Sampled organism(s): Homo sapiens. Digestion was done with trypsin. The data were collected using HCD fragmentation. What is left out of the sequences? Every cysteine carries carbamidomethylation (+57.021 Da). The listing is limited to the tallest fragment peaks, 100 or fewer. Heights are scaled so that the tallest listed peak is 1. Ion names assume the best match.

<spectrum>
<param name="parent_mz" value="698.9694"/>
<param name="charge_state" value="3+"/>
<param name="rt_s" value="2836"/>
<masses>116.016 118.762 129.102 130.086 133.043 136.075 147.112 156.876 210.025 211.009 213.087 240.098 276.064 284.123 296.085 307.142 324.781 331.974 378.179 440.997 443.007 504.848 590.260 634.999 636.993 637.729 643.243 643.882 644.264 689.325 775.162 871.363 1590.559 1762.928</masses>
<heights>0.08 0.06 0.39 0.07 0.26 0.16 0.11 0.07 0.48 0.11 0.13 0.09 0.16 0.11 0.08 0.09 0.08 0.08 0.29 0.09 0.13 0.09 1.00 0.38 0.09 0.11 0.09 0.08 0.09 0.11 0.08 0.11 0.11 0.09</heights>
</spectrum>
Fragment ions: y1 +K at 147.112; y2 +C at 307.142; y3 +A at 378.179; y5 +PD at 590.260; y6 +V at 689.325; y1-H2O at 129.102; y1-NH3 at 130.086; b2-NH3 at 240.098; b5-NH3 at 643.243; b7-NH3 at 871.363; int PDA at 284.123; immonium C(cam) at 133.043
Possible peptides:
  QQCKDIDECDIVPDACK at M+1 (90%)
Chemical formula: C83H136N24O33S3 | Monoisotopic mass: 2092.8864 Da | Taxon: Homo sapiens | Precursor neutral mass: 2093.886 Da (M+1 peak) | Order not shown by the fragments: Q1-I11, P13-D14